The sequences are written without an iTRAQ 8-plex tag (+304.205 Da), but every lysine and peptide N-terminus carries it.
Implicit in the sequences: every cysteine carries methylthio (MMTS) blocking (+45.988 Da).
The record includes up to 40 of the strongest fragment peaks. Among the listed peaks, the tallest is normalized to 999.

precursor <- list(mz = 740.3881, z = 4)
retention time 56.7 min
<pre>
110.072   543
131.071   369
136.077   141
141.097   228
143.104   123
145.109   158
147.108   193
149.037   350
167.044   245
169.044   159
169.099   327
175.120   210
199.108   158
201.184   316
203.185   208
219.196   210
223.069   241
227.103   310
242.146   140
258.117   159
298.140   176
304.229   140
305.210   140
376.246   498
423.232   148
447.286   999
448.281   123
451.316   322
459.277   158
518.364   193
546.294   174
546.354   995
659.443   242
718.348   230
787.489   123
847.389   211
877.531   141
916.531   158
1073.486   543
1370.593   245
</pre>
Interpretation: AAVLQELATHLHPAEPEEGDSNVAR [99%]
Mods: only the fixed ones | Elemental formula: C120[13C]7H204N37[15N]O43 | Intensity explained: 59% | Bond coverage: 12 of 24 | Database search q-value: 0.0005 | Source protein: Protein LRATD2 (LRATD2, Q96KN1) | Taxon: Homo sapiens
Assignments:
<pre>
110.072   543 "immonium H"
131.071   369 "?"
136.077   141 "?"
141.097   228 "?"
143.104   123 "?"
145.109   158 "?"
147.108   193 "?"
149.037   350 "?"
167.044   245 "?"
169.044   159 "?"
169.099   327 "?"
175.120   210 "y1+"
199.108   158 "internal EP-CO"
201.184   316 "?"
203.185   208 "?"
219.196   210 "?"
223.069   241 "?"
227.103   310 "internal EP"
242.146   140 "?"
258.117   159 "?"
298.140   176 "internal PAE"
304.229   140 "?"
305.210   140 "intact tag"
376.246   498 "b1+"
423.232   148 "internal LATH"
447.286   999 "b2+"
448.281   123 "?"
451.316   322 "?"
459.277   158 "?"
518.364   193 "a3+"
546.294   174 "y5+"
546.354   995 "b3+"
659.443   242 "b4+"
718.348   230 "y7+"
787.489   123 "b5+"
847.389   211 "y8+"
877.531   141 "?"
916.531   158 "b6+"
1073.486   543 "y10+"
1370.593   245 "y13+"
</pre>

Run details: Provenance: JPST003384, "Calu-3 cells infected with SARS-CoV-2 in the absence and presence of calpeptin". The biological material was derived from Homo sapiens. Recorded for this sample: strain: Calu-3; material: cells. Protein cleavage by trypsin. Recorded on TripleTOF 5600.